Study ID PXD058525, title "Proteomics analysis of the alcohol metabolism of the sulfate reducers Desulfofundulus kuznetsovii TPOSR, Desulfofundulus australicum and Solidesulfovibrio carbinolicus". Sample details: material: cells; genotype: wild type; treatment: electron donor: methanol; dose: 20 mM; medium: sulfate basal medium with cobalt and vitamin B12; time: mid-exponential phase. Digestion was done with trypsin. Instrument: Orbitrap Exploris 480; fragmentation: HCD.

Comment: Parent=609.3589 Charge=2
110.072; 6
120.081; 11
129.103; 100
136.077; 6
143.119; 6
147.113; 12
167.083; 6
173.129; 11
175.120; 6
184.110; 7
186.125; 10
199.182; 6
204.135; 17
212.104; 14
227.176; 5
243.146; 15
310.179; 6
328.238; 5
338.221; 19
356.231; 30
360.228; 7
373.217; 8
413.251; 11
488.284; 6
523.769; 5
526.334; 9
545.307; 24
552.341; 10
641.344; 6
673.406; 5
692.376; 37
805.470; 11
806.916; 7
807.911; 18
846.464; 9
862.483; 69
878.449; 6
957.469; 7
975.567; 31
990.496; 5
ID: GGKLGLFGGAGVGK
Confidence in the match: confident, 99%
Modified residues: none; Theoretical neutral mass: 1216.6928 Da; Mass error: +8.6 ppm; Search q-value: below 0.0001; Precursor neutral mass: 1216.703 Da; Residues whose order the peaks leave open: G1-K3, G9-A10, G11-V12
Fragment ions: 120.081 (imm(F)) | 129.103 (y1-H2O) | 147.113 (y1) | 186.125 (y2-H2O) | 204.135 (y2) | 243.146 (b3) | 328.238 (a4) | 338.221 (b4-H2O) | 356.231 (b4) | 360.228 (y4) | 413.251 (b5) | 488.284 (y6) | 526.334 (b6) | 545.307 (y7) | 673.406 (b7) | 692.376 (y8) | 862.483 (y10) | 975.567 (y11)